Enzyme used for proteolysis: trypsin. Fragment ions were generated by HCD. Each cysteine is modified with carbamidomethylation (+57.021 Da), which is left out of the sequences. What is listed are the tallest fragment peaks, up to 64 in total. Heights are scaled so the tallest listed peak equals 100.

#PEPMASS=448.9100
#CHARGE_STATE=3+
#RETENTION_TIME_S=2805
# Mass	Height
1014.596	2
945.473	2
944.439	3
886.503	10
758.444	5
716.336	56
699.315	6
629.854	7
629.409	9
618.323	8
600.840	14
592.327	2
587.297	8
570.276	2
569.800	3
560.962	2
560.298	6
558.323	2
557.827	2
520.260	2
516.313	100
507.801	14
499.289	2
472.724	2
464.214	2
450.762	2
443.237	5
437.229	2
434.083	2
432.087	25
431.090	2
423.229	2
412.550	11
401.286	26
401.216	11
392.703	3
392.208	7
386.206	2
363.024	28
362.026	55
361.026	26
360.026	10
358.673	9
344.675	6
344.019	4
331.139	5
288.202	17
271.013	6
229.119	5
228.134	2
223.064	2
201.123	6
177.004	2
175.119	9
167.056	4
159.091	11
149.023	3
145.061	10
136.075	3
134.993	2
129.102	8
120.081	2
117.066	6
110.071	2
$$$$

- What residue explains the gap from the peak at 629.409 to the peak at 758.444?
  Delta = 129.035; match: glutamate (E) (residue mass 129.043).

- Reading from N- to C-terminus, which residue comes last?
  Arginine (R).

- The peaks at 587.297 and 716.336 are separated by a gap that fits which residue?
  Delta = 129.039; match: glutamate (E) (residue mass 129.043).

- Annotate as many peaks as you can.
  175.119 (y1), 288.202 (y2), 401.286 (y3), 516.313 (y4), 629.409 (y5), 758.444 (y6), 886.503 (y7), 1014.596 (y8), 507.801 (y8++), 600.840 (y9++), 145.061 (b2), 331.139 (b3), 587.297 (b5), 716.336 (b6), 358.673 (b6++), 944.439 (b8), 472.724 (b8++), 499.289 (y4-NH3), 592.327 (y9-NH3++), 570.276 (b5-NH3), 699.315 (b6-NH3), 464.214 (b8-NH3++), 520.260 (b9-H2O++), 117.066 (a2), 443.237 (parent-NH3+++), 201.123 (ID-CO internal), 229.119 (ID internal), 386.206 (KQE internal), 159.091 (imm. W)

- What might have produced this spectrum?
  {"SGWKQEIDILR": "fairly confident"}

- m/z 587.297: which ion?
  Ion b5 is the peak at m/z 587.297: the first 5 residues (SGWKQ), charge 1+.

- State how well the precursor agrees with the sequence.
  The calculated m/z comes out at 448.9139, for an error of -8.6 ppm.

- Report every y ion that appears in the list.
  y1, y2, y3, y4, y5, y6, y7, y8 and y9.

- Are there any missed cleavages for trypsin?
  Yes: after K4 (1 in all).